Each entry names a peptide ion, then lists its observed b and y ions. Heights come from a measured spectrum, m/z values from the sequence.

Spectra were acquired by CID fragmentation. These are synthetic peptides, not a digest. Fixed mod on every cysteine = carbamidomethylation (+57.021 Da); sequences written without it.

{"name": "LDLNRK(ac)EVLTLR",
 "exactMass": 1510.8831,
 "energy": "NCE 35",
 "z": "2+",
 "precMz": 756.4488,
 "peak_list": [[389.25, 1, "y3"], [502.33, 3, "y4"], [505.79, 1, "b8++"], [528.83, 1, "y8++"], [585.85, 1, "y9++"], [601.40, 9, "y5"], [612.35, 2, "b5"], [642.39, 100, "y10++"], [669.39, 2, "b11++"], [699.91, 1, "y11++"], [730.45, 5, "y6"], [782.45, 1, "b6"], [900.55, 5, "y7"], [911.49, 9, "b7"], [1010.56, 3, "b8"], [1123.65, 5, "b9"], [1224.69, 1, "b10"], [1337.78, 4, "b11"]]}

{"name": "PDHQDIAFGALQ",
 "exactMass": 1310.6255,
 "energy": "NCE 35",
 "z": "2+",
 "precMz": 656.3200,
 "peak_list": [[260.16, 34, "y2"], [331.20, 3, "y3"], [350.15, 4, "b3"], [353.66, 2, "b6++"], [388.22, 21, "y4"], [389.18, 13, "b7++"], [462.71, 2, "b8++"], [478.20, 8, "b4"], [491.22, 10, "b9++"], [526.74, 80, "b10++"], [535.29, 53, "y5"], [550.28, 2, "y10++"], [583.29, 56, "b11++"], [593.23, 18, "b5"], [606.32, 62, "y6"], [607.79, 19, "y11++"], [706.32, 82, "b6"], [719.41, 8, "y7"], [777.35, 73, "b7"], [834.44, 5, "y8"], [924.42, 81, "b8"], [962.49, 5, "y9"], [981.44, 16, "b9"], [1052.48, 86, "b10"], [1099.55, 2, "y10"], [1165.56, 100, "b11"]]}

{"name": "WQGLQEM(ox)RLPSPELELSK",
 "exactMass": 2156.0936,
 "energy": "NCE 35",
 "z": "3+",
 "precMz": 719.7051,
 "peak_list": [[315.15, 6, "b2"], [372.17, 2, "b3"], [485.25, 1, "b4"], [500.27, 3, "y9++"], [523.25, 2, "b8++"], [579.79, 12, "b9++"], [589.36, 1, "y5"], [634.86, 3, "y11++"], [671.83, 2, "b11++"], [708.38, 54, "y12++"], [772.90, 6, "y13++"], [815.45, 6, "y7"], [836.93, 10, "y14++"], [893.47, 4, "y15++"], [902.48, 2, "y8"], [905.94, 1, "b15++"], [921.99, 100, "y16++"], [986.01, 6, "y17++"], [999.54, 22, "y9"], [1006.00, 2, "b17++"], [1158.57, 1, "b9"]]}

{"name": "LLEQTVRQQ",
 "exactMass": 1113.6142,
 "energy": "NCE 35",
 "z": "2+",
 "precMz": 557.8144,
 "peak_list": [[227.18, 20, "b2"], [275.14, 13, "y2"], [356.22, 27, "b3"], [380.21, 27, "y6++"], [431.24, 100, "y3"], [444.73, 57, "y7++"], [484.28, 27, "b4"], [484.78, 13, "b8++"], [501.27, 23, "y8++"], [530.30, 50, "y4"], [585.32, 17, "b5"], [631.35, 43, "y5"], [684.39, 33, "b6"], [759.41, 50, "y6"], [840.49, 57, "b7"], [888.45, 57, "y7"], [968.55, 30, "b8"]]}

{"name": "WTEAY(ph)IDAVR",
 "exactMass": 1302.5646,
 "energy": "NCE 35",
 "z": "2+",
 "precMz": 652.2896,
 "peak_list": [[274.19, 16, "y2"], [287.17, 8, "y5++"], [288.13, 58, "b2"], [345.22, 31, "y3"], [408.69, 18, "y6++"], [417.18, 16, "b3"], [444.20, 29, "y7++"], [460.25, 54, "y4"], [488.21, 32, "b4"], [508.73, 27, "y8++"], [559.25, 31, "y9++"], [573.34, 59, "y5"], [731.24, 33, "b5"], [816.37, 100, "y6"], [844.33, 16, "b6"], [887.40, 97, "y7"], [959.35, 24, "b7"], [1016.44, 68, "y8"], [1030.39, 9, "b8"], [1117.49, 23, "y9"], [1129.46, 34, "b9"]]}